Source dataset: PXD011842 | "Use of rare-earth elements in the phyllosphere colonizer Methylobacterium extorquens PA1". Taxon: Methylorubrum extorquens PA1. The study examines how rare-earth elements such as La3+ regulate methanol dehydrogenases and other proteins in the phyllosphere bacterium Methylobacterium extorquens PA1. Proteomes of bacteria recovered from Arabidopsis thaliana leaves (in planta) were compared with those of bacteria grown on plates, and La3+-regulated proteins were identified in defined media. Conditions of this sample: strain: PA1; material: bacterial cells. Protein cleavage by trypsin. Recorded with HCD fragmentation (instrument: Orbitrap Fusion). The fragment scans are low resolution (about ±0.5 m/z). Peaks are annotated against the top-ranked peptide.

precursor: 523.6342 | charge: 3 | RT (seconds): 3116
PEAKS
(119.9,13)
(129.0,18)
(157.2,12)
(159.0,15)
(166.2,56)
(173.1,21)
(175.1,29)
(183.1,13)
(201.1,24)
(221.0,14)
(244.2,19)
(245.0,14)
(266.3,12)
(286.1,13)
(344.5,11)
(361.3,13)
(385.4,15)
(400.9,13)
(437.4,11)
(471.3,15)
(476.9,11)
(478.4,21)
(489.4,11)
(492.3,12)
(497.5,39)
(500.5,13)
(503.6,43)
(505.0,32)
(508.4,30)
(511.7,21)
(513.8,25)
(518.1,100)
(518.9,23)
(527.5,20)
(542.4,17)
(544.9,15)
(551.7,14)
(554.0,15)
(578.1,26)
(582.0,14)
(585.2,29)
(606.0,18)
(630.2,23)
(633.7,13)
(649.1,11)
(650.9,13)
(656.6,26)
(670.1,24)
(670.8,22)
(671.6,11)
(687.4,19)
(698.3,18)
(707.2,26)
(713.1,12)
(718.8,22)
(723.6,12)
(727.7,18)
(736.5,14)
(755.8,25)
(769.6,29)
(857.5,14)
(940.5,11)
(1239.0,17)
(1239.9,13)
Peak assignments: 129.0 is a1, 166.2 is y2++, 175.1 is y1, 266.3 is y4++, 385.4 is b7++, 400.9 is y7++, 585.2 is b5, 630.2 is y5, 687.4 is y6, 707.2 is y13++
Hits: {"RLDEAALLGVAERR": "99%"}
Modifications: none; Calculated mass: 1567.8794 Da; Mass error: +0.8 ppm; Intensity explained: 18%; Bond coverage: 8 of 13; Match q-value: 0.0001; Observed mass: 1567.881 Da